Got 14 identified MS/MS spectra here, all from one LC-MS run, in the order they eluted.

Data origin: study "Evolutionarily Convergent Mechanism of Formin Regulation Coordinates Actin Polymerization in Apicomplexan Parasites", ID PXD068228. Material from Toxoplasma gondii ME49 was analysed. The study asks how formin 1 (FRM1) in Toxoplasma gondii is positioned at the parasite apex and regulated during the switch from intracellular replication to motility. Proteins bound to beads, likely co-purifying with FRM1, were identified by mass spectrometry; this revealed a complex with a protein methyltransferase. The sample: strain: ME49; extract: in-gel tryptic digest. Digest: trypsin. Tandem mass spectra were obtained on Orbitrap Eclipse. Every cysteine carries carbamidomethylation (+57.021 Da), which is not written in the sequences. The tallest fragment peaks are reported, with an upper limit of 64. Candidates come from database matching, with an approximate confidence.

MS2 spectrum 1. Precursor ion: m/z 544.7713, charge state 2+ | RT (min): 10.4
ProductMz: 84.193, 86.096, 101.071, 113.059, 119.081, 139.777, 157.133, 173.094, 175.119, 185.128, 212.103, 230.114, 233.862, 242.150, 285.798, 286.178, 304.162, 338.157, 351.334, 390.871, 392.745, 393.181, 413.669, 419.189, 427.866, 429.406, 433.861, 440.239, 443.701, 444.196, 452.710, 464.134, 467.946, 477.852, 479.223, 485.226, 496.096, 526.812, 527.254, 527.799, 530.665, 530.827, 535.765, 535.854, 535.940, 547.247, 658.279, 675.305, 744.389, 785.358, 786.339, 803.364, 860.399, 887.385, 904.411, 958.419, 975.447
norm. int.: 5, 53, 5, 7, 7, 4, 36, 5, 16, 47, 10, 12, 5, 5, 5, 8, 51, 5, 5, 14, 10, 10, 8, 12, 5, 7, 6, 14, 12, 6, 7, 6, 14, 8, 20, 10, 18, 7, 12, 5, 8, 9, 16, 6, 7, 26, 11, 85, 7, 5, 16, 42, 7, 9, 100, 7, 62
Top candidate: IATQQQDER
Match probability: 99%
Modified residues: none
Precursor mass error: +2.1 ppm
Bonds covered: 8 of 8
Identified fragments: imm. L/I = 86.096 | imm. Q = 101.071 | a2 = 157.133 | internal-AT = 173.094 | y1 = 175.119 | b2 = 185.128 | internal-TQ-18 = 212.103 | internal-TQ = 230.114 | b3 = 286.178 | y2 = 304.162 | y5^2 = 338.157 | y6-18^2 = 393.181 | y3 = 419.189 | y7-18^2 = 443.701 | y7-17^2 = 444.196 | y7^2 = 452.710 | y8-18^2 = 479.223 | precursor-18^2 = 535.765 | y4 = 547.247 | y5-17 = 658.279 | y5 = 675.305 | y6-18 = 785.358 | y6-17 = 786.339 | y6 = 803.364 | y7-17 = 887.385 | y7 = 904.411 | y8-17 = 958.419 | y8 = 975.447

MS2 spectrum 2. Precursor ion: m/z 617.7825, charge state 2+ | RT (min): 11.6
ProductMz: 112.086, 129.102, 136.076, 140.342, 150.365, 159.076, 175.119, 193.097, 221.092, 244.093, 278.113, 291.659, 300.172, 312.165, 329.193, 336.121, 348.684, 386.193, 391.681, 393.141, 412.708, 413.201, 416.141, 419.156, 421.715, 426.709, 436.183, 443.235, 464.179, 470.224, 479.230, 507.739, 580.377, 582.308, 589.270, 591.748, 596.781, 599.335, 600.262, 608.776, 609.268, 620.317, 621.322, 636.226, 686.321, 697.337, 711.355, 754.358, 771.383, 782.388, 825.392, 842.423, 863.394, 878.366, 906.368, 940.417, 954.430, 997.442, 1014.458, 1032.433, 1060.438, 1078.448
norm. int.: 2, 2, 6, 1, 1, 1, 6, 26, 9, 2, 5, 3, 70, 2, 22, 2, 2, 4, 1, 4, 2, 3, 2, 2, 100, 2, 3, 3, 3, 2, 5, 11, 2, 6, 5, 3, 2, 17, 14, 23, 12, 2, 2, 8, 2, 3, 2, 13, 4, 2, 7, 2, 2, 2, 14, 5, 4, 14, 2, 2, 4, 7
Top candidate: GYGDAGDNRPGR
Match probability: 99%
Modified residues: none
Precursor mass error: +1.4 ppm
Bonds covered: 8 of 11
Identified fragments: imm. R-17 = 112.086 | imm. Y = 136.076 | y1 = 175.119 | a2 = 193.097 | b2 = 221.092 | internal-GDA = 244.093 | b3 = 278.113 | y3-17 = 312.165 | y3 = 329.193 | internal-YGD = 336.121 | y6-18^2 = 348.684 | y7^2 = 386.193 | b4 = 393.141 | y8-18^2 = 412.708 | y8-17^2 = 413.201 | y8^2 = 421.715 | a5 = 436.183 | b5 = 464.179 | y9-18^2 = 470.224 | y9^2 = 479.230 | y10^2 = 507.739 | y5-17 = 582.308 | y11^2 = 589.270 | y5 = 599.335 | precursor-18^2 = 608.776 | precursor-17^2 = 609.268 | b7 = 636.226 | y6-17 = 697.337 | y7-17 = 754.358 | y7 = 771.383 | y8-17 = 825.392 | y8 = 842.423 | b9 = 906.368 | y9-17 = 940.417 | y10-17 = 997.442 | b11 = 1060.438

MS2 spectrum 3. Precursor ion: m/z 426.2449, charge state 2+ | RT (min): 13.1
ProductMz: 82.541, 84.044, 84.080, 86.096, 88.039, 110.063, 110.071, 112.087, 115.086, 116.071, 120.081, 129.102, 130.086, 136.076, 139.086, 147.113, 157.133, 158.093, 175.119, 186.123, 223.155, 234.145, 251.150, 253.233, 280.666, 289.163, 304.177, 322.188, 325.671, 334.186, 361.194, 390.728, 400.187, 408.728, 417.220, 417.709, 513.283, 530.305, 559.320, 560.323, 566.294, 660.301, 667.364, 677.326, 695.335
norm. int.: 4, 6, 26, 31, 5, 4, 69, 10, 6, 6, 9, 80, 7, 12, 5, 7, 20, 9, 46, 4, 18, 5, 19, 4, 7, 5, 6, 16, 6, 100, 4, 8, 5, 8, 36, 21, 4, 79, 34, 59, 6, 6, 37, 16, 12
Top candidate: ALHIQNR
Match probability: 99%
Modified residues: none
Precursor mass error: -2.4 ppm
Bonds covered: 6 of 6
Identified fragments: imm. Q-17 = 84.044 | imm. L/I = 86.096 | imm. H = 110.071 | imm. R-17 = 112.087 | a2 = 157.133 | y1-17 = 158.093 | y1 = 175.119 | internal-LH-28 = 223.155 | internal-LH = 251.150 | y2 = 289.163 | b3-18 = 304.177 | b3 = 322.188 | y5-17^2 = 325.671 | y5^2 = 334.186 | y6^2 = 390.728 | y3 = 417.220 | y4-17 = 513.283 | y4 = 530.305 | y5 = 667.364

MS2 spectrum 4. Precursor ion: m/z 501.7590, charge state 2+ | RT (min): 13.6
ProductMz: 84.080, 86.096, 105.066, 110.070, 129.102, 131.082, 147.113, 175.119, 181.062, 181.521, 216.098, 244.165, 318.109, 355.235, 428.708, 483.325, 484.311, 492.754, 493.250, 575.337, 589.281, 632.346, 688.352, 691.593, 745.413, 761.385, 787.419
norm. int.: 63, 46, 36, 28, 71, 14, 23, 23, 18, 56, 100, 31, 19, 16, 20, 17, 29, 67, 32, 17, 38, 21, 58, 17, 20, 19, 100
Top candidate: SQVVEESPK
Match probability: 99%
Modified residues: none
Precursor mass error: +0.5 ppm
Bonds covered: 5 of 8
Identified fragments: imm. K-17 = 84.080 | y1-18 = 129.102 | y1 = 147.113 | b2 = 216.098 | y2 = 244.165 | precursor-18^2 = 492.754 | precursor-17^2 = 493.250 | y5 = 589.281 | y6 = 688.352 | y7 = 787.419

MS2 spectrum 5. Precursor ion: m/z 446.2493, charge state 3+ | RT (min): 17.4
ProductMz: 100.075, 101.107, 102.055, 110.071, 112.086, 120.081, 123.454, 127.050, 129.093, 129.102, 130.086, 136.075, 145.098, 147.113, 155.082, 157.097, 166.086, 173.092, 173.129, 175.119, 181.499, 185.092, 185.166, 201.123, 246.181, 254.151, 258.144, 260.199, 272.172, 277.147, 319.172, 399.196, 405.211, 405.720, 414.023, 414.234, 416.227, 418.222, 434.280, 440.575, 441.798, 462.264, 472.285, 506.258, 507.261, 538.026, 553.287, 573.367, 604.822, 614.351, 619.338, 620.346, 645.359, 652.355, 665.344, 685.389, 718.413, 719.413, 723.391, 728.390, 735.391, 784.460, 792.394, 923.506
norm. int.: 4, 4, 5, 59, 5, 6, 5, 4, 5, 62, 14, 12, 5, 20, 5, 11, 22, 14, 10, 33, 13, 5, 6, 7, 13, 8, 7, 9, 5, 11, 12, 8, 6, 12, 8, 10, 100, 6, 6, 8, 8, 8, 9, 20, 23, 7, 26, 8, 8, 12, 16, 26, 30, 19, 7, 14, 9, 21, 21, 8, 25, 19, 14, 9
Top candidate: KGVESLAVHPSGR
Match probability: 99%
Modified residues: none
Precursor mass error: +0.1 ppm
Bonds covered: 8 of 12
Identified fragments: a1 = 101.107 | imm. E = 102.055 | imm. H = 110.071 | imm. R-17 = 112.086 | internal-GV-28 = 129.102 | internal-GV = 157.097 | internal-SL-28 = 173.129 | y1 = 175.119 | internal-PS = 185.092 | internal-SL = 201.123 | y5^2 = 277.147 | y3 = 319.172 | y4-17 = 399.196 | b4 = 414.234 | y4 = 416.227 | precursor-17^3 = 440.575 | y9^2 = 462.264 | y5 = 553.287 | y12^2 = 604.822 | b6 = 614.351 | y6 = 652.355 | b7 = 685.389 | y7 = 723.391 | b8 = 784.460 | y9 = 923.506

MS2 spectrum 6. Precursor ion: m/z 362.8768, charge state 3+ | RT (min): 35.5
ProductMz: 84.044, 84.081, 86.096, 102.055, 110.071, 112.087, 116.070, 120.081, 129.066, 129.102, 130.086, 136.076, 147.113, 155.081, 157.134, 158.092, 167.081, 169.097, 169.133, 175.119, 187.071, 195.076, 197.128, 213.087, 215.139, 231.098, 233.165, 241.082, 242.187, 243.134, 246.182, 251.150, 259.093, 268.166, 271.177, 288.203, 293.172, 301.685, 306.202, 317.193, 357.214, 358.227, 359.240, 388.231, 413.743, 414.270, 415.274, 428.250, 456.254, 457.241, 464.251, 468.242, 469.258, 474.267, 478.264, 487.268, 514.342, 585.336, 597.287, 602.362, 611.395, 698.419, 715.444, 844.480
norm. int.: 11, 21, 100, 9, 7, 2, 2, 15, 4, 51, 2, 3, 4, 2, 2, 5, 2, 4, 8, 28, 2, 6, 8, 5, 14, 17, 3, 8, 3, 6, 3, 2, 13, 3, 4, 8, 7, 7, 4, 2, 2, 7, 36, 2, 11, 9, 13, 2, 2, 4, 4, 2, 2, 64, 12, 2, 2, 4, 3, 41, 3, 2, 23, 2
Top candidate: IEELKDALR
Match probability: 99%
Modified residues: none
Precursor mass error: +0.5 ppm
Bonds covered: 8 of 8
Identified fragments: imm. E-18 = 84.044 | imm. K-17 = 84.081 | imm. L/I = 86.096 | imm. E = 102.055 | imm. R-17 = 112.087 | y1-17 = 158.092 | y1 = 175.119 | internal-DA = 187.071 | a2 = 215.139 | internal-EE-28 = 231.098 | internal-EE-18 = 241.082 | internal-LK = 242.187 | b2 = 243.134 | internal-EE = 259.093 | y2-17 = 271.177 | y2 = 288.203 | y5-17^2 = 293.172 | y5^2 = 301.685 | internal-LKD = 357.214 | y6^2 = 358.227 | y3 = 359.240 | y7-18^2 = 413.743 | internal-LKDA = 428.250 | y4-18 = 456.254 | y4-17 = 457.241 | y4 = 474.267 | y8-18^2 = 478.264 | y8^2 = 487.268 | y5-17 = 585.336 | y5 = 602.362 | y6-17 = 698.419 | y6 = 715.444

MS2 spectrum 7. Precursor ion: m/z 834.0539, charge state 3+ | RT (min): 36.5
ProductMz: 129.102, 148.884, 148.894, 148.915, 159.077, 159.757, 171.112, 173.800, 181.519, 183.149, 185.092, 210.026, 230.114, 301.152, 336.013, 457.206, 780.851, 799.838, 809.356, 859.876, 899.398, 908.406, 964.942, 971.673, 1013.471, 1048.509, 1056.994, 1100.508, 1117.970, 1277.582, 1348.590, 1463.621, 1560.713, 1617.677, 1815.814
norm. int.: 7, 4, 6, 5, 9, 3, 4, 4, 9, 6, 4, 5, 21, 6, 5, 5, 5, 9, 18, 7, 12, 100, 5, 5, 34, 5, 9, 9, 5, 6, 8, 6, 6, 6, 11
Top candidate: TGAASSPLPTGPDAGGDRTGEEEEAK
Match probability: 99%
Modified residues: none
Precursor mass error: +1.5 ppm
Bonds covered: 14 of 25
Identified fragments: y1-18 = 129.102 | b2 = 159.077 | internal-SP = 185.092 | b3 = 230.114 | b4 = 301.152 | b6-18 = 457.206 | y15^2 = 780.851 | y16^2 = 809.356 | y17^2 = 859.876 | y18-18^2 = 899.398 | y18^2 = 908.406 | y19^2 = 964.942 | y20^2 = 1013.471 | y9 = 1048.509 | y21^2 = 1056.994 | y22^2 = 1100.508 | y12 = 1277.582 | y13 = 1348.590 | y14 = 1463.621 | y16 = 1617.677 | y18 = 1815.814

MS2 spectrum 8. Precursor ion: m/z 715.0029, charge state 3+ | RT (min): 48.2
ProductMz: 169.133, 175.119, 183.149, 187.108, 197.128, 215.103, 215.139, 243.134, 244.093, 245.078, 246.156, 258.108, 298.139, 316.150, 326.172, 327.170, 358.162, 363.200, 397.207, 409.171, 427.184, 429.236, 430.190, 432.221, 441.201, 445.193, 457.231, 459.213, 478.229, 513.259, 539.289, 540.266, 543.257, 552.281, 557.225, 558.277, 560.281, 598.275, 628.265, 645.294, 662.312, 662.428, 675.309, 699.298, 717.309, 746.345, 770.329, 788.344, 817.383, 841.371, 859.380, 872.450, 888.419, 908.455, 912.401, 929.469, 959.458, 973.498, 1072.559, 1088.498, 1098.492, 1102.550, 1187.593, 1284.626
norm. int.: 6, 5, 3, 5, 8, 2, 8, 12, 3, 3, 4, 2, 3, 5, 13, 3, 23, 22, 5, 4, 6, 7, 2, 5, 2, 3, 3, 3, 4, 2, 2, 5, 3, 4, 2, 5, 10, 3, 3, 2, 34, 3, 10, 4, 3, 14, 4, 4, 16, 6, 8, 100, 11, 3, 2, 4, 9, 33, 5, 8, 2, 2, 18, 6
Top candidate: ETATGDAAAAPVEAAAADQGEAR
Match probability: 99%
Modified residues: none
Precursor mass error: +2.0 ppm
Bonds covered: 13 of 22
Identified fragments: y1 = 175.119 | internal-GDA = 244.093 | y2 = 246.156 | internal-DAA = 258.108 | internal-PVE = 326.172 | internal-APVE = 397.207 | y4 = 432.221 | y5-17 = 543.257 | b6-18 = 557.225 | y5 = 560.281 | b7-18 = 628.265 | y6 = 675.309 | b8-18 = 699.298 | b8 = 717.309 | y7 = 746.345 | b9-18 = 770.329 | b9 = 788.344 | y8 = 817.383 | b10-18 = 841.371 | b10 = 859.380 | y9 = 888.419 | y10 = 959.458 | y11 = 1088.498 | y13 = 1284.626

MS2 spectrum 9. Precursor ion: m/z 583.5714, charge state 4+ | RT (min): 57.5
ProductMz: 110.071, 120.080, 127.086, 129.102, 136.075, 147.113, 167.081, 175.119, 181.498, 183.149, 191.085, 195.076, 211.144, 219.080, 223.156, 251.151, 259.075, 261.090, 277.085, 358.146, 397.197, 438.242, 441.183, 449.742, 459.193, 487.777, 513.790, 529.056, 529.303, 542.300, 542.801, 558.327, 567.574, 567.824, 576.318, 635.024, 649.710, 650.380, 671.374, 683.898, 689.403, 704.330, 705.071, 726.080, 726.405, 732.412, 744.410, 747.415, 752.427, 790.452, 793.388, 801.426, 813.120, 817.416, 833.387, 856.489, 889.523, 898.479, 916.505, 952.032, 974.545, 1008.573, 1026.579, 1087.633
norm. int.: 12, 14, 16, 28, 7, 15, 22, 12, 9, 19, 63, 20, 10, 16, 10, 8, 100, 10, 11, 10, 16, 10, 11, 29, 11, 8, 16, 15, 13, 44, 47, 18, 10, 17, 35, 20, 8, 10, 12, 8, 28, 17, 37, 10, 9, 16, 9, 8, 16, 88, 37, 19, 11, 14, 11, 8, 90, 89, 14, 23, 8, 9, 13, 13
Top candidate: M(+15.99)APLASLQHQVIKPGSGSPLQR
Match probability: 99%
Modified residues: oxidation on M1
Precursor mass error: +1.5 ppm
Bonds covered: 11 of 21
Identified fragments: imm. H = 110.071 | y1 = 175.119 | a2 = 191.085 | b2 = 219.080 | y9^2 = 449.742 | y10^2 = 513.790 | y20^4 = 529.056 | y20^4 M+1 = 529.303 | precursor-64^4 = 567.574 | precursor-64^4 M+1 = 567.824 | y18^3 = 635.024 | y13^2 = 683.898 | y20^3 = 705.071 | y7 = 744.410 | y14^2 = 752.427 | y8 = 801.426 | y9 = 898.479 | y17^2 = 916.505 | y18^2 = 952.032 | y19^2 = 1008.573 | y10 = 1026.579

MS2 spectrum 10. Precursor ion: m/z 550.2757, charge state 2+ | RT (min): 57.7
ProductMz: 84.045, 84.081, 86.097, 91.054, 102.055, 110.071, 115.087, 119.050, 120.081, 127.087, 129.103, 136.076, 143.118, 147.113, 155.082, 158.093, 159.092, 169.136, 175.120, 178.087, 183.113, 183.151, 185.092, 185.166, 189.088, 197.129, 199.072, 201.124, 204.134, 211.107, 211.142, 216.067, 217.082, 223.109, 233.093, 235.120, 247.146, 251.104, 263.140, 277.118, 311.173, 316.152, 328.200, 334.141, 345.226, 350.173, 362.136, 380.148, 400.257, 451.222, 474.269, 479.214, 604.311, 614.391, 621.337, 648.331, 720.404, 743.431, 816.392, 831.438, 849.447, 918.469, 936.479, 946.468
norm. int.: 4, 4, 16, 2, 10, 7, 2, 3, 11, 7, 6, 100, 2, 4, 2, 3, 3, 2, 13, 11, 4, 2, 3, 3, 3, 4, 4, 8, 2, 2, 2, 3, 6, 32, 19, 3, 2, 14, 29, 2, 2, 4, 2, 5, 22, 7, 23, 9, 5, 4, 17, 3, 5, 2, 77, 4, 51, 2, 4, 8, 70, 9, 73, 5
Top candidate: YSEVFEGLR
Match probability: 99%
Modified residues: none
Precursor mass error: +2.1 ppm
Bonds covered: 7 of 8
Identified fragments: imm. E-18 = 84.045 | imm. L/I = 86.097 | imm. E = 102.055 | imm. F = 120.081 | imm. Y = 136.076 | y1-17 = 158.093 | y1 = 175.120 | internal-SE-28 = 189.088 | internal-SE-18 = 199.072 | internal-SE = 217.082 | a2 = 223.109 | b2-18 = 233.093 | internal-VF = 247.146 | b2 = 251.104 | internal-FE = 277.118 | y5^2 = 311.173 | internal-SEV = 316.152 | y3-17 = 328.200 | internal-FEG = 334.141 | y3 = 345.226 | b3-18 = 362.136 | b3 = 380.148 | a4 = 451.222 | y4 = 474.269 | b4 = 479.214 | y5-17 = 604.311 | y5 = 621.337 | y6 = 720.404 | y7-18 = 831.438 | y7 = 849.447 | y8-18 = 918.469 | y8 = 936.479

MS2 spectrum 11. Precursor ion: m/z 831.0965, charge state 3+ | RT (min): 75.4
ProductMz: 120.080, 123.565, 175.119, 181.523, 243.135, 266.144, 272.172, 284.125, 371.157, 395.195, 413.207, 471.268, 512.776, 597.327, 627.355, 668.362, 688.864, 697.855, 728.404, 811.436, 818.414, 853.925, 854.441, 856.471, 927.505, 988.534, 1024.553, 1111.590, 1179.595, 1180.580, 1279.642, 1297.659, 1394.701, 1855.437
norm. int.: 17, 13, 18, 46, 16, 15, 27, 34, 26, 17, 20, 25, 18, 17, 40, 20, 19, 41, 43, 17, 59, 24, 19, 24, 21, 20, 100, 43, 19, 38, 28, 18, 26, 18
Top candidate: ETLSLAAVAPGSPGESPAQTGVQAPR
Match probability: 90%
Modified residues: none
Precursor mass error: -1.5 ppm
Bonds covered: 12 of 25
Identified fragments: y1 = 175.119 | y2 = 272.172 | internal-PGE = 284.125 | internal-SPGE = 371.157 | b4-18 = 413.207 | y4 = 471.268 | y10^2 = 512.776 | b6-18 = 597.327 | y6 = 627.355 | b7-18 = 668.362 | y14^2 = 697.855 | y7 = 728.404 | y17^2 = 818.414 | y18^2 = 853.925 | b9 = 856.471 | y9 = 927.505 | y10 = 1024.553 | y11 = 1111.590 | y13-18 = 1279.642 | y13 = 1297.659 | y14 = 1394.701

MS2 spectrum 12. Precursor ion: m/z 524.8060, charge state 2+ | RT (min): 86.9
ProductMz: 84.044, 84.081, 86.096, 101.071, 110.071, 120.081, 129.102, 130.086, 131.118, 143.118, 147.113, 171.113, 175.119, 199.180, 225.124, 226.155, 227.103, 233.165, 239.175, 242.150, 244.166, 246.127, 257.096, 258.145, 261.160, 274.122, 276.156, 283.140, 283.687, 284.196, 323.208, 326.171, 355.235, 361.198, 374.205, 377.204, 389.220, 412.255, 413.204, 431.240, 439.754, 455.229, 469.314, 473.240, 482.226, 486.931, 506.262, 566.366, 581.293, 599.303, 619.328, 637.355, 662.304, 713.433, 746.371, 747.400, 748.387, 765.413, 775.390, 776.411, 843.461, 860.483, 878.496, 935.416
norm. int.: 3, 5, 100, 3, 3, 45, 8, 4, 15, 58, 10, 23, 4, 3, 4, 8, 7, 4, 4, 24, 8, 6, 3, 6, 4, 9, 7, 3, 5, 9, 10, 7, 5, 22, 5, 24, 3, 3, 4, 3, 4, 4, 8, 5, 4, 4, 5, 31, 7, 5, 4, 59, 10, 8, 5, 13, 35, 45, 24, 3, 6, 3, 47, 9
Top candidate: GLLQLFTEK
Match probability: 99%
Modified residues: none
Precursor mass error: +1.0 ppm
Bonds covered: 6 of 8
Identified fragments: imm. E-18 = 84.044 | imm. K-17 = 84.081 | imm. L/I = 86.096 | imm. Q = 101.071 | imm. F = 120.081 | y1-18 = 129.102 | y1-17 = 130.086 | a2 = 143.118 | y1 = 147.113 | b2 = 171.113 | internal-LF-28 = 233.165 | internal-LQ = 242.150 | y2-18 = 258.145 | internal-LF = 261.160 | y2 = 276.156 | b3 = 284.196 | internal-LLQ = 355.235 | y6-18^2 = 374.205 | y3 = 377.204 | internal-QLF = 389.220 | b4 = 412.255 | y7-17^2 = 431.240 | y7^2 = 439.754 | y4-18 = 506.262 | y5 = 637.355 | y6-18 = 747.400 | y6-17 = 748.387 | y6 = 765.413 | y7-18 = 860.483 | y7 = 878.496

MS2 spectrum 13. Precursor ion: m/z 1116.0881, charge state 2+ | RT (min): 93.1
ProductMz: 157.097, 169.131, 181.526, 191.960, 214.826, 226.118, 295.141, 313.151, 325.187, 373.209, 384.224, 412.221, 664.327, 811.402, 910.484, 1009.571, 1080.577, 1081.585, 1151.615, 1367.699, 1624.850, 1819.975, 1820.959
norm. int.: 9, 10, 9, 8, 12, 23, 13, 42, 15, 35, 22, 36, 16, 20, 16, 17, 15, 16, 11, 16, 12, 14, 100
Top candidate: SPQVPVSGLGSAAGLVFYQPEK
Match probability: 90%
Modified residues: none
Precursor mass error: -0.8 ppm
Bonds covered: 8 of 21
Identified fragments: a2 = 157.097 | internal-PQ = 226.118 | b3-18 = 295.141 | b3 = 313.151 | internal-PQV = 325.187 | y3 = 373.209 | a4 = 384.224 | b4 = 412.221 | y5 = 664.327 | y6 = 811.402 | y7 = 910.484 | b12 = 1080.577 | b12 M+1 = 1081.585 | b13 = 1151.615 | y18 = 1819.975

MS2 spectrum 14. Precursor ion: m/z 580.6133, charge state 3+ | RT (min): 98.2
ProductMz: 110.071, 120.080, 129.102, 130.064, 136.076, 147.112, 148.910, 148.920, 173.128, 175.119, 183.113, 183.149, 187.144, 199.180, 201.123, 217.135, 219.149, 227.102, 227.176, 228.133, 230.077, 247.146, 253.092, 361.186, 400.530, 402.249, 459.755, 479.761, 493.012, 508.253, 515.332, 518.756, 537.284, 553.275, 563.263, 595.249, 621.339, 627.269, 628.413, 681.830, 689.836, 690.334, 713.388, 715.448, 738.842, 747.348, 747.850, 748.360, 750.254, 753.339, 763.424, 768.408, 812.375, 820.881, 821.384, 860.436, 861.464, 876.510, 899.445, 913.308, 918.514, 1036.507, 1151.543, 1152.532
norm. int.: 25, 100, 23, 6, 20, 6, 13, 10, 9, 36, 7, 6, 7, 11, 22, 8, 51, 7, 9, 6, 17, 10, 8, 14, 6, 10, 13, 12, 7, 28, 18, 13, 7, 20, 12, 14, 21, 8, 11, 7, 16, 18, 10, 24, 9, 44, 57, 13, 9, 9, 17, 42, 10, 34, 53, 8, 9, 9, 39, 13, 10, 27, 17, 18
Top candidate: VFDNLDHMFLFADR
Match probability: 99%
Modified residues: none
Precursor mass error: +2.5 ppm
Bonds covered: 11 of 13
Identified fragments: imm. H = 110.071 | imm. F = 120.080 | y1 = 175.119 | a2 = 219.149 | internal-DN = 230.077 | b2 = 247.146 | internal-DH = 253.092 | y3 = 361.186 | y4 = 508.253 | y8^2 = 518.756 | y5 = 621.339 | y11^2 = 689.836 | b11^2 = 690.334 | y12-17^2 = 738.842 | y12^2 = 747.348 | y12^2 M+1 = 747.850 | y6 = 768.408 | y13-17^2 = 812.375 | y13^2 = 820.881 | y13^2 M+1 = 821.384 | y7 = 899.445 | y8 = 1036.507 | y9 = 1151.543